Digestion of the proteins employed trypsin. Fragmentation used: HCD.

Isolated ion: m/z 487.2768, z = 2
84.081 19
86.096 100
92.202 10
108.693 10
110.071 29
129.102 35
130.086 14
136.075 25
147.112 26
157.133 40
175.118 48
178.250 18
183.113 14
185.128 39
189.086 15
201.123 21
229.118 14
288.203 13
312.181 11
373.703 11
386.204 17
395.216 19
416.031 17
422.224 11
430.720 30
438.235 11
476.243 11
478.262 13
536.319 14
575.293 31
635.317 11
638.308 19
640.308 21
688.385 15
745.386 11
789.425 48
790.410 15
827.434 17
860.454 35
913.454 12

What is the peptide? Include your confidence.
  LATLHYQK | 0.99

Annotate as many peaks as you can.
84.081 imm. K-NH3 | 86.096 imm. L/I | 110.071 imm. H | 129.102 y1-H2O | 130.086 y1-NH3 | 136.075 imm. Y | 147.112 y1 | 157.133 a2 | 185.128 b2 | 395.216 y6²⁺ | 422.224 y7-NH3²⁺ | 438.235 y3 | 536.319 b5 | 575.293 y4 | 789.425 y6 | 827.434 b7 | 860.454 y7